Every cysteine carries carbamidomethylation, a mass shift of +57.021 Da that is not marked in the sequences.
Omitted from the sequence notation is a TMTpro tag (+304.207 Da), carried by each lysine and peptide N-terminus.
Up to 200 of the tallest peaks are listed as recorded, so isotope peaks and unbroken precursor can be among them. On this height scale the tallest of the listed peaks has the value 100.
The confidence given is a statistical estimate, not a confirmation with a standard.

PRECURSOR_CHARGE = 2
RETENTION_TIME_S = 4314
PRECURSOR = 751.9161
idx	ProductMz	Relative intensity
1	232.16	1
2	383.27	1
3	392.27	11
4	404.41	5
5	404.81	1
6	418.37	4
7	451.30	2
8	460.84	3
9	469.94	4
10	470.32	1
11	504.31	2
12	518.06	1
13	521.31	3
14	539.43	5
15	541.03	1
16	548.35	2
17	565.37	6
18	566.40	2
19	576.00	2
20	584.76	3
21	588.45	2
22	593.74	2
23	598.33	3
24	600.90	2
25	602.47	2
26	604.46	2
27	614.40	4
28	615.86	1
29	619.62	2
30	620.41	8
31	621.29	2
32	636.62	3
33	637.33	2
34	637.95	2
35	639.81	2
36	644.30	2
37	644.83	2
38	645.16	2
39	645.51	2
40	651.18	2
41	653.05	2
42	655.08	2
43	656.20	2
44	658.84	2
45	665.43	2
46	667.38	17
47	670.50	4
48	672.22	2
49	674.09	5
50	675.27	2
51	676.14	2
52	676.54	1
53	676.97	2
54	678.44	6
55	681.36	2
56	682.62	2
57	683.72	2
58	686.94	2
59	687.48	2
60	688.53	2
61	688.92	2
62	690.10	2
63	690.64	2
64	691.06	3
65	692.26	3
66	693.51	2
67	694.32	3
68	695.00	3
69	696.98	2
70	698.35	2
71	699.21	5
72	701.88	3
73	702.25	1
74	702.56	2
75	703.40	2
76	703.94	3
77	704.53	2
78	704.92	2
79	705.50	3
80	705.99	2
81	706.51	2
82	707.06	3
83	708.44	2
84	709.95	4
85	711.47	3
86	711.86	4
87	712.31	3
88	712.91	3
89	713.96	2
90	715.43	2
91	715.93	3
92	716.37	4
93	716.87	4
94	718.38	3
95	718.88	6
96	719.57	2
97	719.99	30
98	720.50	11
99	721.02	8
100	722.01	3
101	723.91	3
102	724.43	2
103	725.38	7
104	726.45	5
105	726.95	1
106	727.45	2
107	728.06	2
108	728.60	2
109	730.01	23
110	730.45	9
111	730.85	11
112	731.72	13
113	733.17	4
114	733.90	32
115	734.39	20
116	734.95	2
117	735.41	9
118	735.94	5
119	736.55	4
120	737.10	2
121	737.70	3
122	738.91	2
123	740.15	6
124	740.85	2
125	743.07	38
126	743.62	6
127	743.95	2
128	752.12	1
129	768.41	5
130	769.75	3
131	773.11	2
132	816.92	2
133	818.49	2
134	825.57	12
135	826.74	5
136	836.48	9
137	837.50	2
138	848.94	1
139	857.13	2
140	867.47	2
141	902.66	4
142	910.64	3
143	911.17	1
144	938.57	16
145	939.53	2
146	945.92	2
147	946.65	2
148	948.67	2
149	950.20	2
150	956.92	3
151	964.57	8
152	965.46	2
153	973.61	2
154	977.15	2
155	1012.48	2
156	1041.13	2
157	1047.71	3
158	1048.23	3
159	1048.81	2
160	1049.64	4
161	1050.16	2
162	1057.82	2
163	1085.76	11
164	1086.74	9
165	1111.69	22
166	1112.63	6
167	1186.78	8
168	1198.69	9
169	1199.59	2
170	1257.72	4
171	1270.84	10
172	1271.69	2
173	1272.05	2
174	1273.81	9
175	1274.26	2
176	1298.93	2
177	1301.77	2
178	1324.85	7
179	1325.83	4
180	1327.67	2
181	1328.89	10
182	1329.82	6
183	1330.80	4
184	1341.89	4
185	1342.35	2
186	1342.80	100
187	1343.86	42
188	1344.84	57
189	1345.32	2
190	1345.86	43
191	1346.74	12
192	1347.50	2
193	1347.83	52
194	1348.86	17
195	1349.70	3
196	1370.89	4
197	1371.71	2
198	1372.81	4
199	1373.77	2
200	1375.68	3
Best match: SFQTGLFTAAR, 99%
Modified residues: only the fixed ones
Elemental formula: C62[13C]7H108N16[15N]2O19
Taxon: Homo sapiens
Observed mass: 1501.818 Da
Marked peaks: parent-H2O^2 at 743.07; y10 at 1111.69; b3 at 667.38; b6 at 938.57; b5 at 825.57; b1 at 392.27; b7 at 1085.76; b10 at 1328.89; y8 at 836.48; b7 iso1 at 1086.74; b8 at 1186.78; y9 at 964.57; y5 at 565.37; y6 at 678.44; b10 iso1 at 1329.82; y10 iso1 at 1112.63; b4 at 768.41; b2 at 539.43; b5 iso1 at 826.74; y4 at 418.37; b9 at 1257.72; b2-H2O at 521.31; y9-H2O at 946.65; y9 iso1 at 965.46; y8 iso1 at 837.50; b6 iso1 at 939.53; y5 iso1 at 566.40

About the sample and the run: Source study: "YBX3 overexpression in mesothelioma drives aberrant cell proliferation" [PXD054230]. The sample comes from Homo sapiens. Sample details: material: cultured cells; extract: OOPS interface (RNA-bound proteins); mixed conditions: mesothelioma patient-derived cell lines 7T, 8T, 13T and healthy primary control cells. Peptides were generated by digestion with trypsin. MS/MS on Orbitrap Fusion Lumos, fragmentation by CID. Fragments were measured at unit resolution, so match them within 0.5 m/z.